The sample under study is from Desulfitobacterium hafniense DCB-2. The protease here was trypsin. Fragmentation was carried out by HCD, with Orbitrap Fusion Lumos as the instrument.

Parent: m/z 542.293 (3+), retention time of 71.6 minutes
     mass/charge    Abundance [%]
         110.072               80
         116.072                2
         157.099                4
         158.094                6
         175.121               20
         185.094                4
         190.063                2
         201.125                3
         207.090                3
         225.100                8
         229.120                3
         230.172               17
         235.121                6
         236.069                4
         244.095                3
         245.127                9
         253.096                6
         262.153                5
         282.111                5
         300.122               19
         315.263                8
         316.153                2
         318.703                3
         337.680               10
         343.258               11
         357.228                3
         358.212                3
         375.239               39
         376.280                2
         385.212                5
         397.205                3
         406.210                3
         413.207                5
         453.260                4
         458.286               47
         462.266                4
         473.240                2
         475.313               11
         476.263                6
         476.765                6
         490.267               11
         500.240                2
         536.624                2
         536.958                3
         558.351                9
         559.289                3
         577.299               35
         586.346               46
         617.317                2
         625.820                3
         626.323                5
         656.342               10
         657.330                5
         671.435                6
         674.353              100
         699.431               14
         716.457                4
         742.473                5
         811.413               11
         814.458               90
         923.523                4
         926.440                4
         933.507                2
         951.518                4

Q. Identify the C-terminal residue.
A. R = arginine.

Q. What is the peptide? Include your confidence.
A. (+229.16)-IDQLDHPSDLSR (confidence 99%)

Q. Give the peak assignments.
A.
m/z 674.35: y6
m/z 814.46: b5
m/z 110.07: imm. H
m/z 458.29: b2
m/z 586.35: b3
m/z 375.24: y3
m/z 577.30: y5
m/z 175.12: y1
m/z 300.12: int(PSD)
m/z 230.17: whole tag
m/z 699.43: b4
m/z 490.27: y4
m/z 343.26: b1
m/z 811.41: y7
m/z 656.34: y6-H2O
m/z 337.68: y6++
m/z 558.35: a3
m/z 245.13: y2-NH3
m/z 225.10: int(DH-CO)
m/z 315.26: a1
m/z 476.26: b6++
m/z 476.77: b6++ M+1
m/z 671.44: a4
m/z 158.09: y1-NH3
m/z 253.10: int(DH)
m/z 235.12: int(HP)
m/z 657.33: y6-NH3
m/z 282.11: int(PSD-H2O)
m/z 413.21: int(PSDL)
m/z 262.15: y2
m/z 951.52: b6
m/z 157.10: int(PS-CO)
m/z 185.09: int(PS)
m/z 926.44: y8
m/z 923.52: a6
m/z 397.21: y7-H2O++
m/z 559.29: y5-H2O
m/z 244.10: int(DQ)
m/z 357.23: y3-H2O
m/z 201.13: int(LS)
m/z 406.21: y7++
m/z 358.21: y3-NH3
m/z 229.12: int(LD)
m/z 625.82: b9++
m/z 933.51: b6-H2O
m/z 473.24: y4-NH3
m/z 316.15: int(SDL)
m/z 500.24: int(PSDLS)

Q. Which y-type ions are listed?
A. y1, y2, y3, y4, y5, y6, y7 and y8.

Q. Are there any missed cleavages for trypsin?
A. None.

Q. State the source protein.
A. GTPase HflX (hflX, B8FWD8), residues 489 to 500.

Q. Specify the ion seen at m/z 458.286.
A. m/z 458.286 is due to b2, that is, the first 2 residues (ID), charge 1+.